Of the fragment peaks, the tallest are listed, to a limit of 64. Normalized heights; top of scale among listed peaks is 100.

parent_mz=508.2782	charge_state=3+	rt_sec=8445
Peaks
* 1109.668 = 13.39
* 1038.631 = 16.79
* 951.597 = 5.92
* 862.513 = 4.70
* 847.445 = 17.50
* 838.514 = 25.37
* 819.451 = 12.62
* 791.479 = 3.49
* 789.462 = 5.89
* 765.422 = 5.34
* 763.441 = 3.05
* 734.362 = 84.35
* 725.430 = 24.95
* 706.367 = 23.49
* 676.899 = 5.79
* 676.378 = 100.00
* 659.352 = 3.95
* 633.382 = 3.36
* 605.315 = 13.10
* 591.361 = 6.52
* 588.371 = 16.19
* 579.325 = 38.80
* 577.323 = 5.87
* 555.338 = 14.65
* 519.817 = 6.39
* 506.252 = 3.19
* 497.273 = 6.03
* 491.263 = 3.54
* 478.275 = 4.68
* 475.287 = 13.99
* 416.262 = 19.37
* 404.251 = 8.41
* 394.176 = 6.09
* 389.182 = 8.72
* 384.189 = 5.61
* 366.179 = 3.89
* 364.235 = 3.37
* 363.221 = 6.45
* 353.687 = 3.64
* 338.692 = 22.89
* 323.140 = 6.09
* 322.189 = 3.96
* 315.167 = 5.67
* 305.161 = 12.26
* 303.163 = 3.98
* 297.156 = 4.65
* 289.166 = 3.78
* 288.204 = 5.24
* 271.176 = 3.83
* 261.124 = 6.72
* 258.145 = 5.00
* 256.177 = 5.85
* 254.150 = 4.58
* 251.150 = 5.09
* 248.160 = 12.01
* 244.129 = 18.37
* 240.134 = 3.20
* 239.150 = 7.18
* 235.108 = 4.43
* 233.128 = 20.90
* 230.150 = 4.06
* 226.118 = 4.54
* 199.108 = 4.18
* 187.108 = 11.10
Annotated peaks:
PY-CO internal	233.128
b(2)-NH3	239.150
b(2)	256.177
PY internal	261.124
y(2)-NH3	271.176
y(2)	288.204
b(4)++	303.163
y(5)++	338.692
PYQ internal	389.182
y(3)	416.262
RYW internal	506.252
a(4)	577.323
y(4)	579.325
b(4)	605.315
y(5)-NH3	659.352
y(5)	676.378
a(5)	706.367
b(5)	734.362
y(6)	789.462
a(6)	819.451
b(6)	847.445
Proposed sequence: VRYWELPYQLR
How sure: 99%
Alternative assignments: none
Molecular formula: C73H107N19O17
Error: +2.3 ppm
Intensity explained: 55%
Source protein: Uncharacterized protein (CT1305, Q8KCV5)
Residues: 137-147
Species: Chlorobaculum tepidum
Measured neutral mass: 1521.813 Da
Residues whose order the peaks leave open: V1-R2, Y3-W4, L10-R11
Probable second peptide in the scan: AVSGVASIIHLAGVTK/3 at m/z 508.30, with y(2) 248.160, b(3) 258.145, b(4) 315.167, y(4) 404.251, y(5) 475.287, y(6) 588.371, y(7) 725.430, y(8) 838.514, y(9) 951.597, y(10) 1038.631, y(11) 1109.668

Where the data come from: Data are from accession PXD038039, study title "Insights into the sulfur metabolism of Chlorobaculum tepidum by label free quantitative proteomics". The sample material stems from Chlorobaculum tepidum TLS. Sample conditions: material: whole cell lysate; time: 40 hours post incubation. Digestion: trypsin. These are HCD spectra.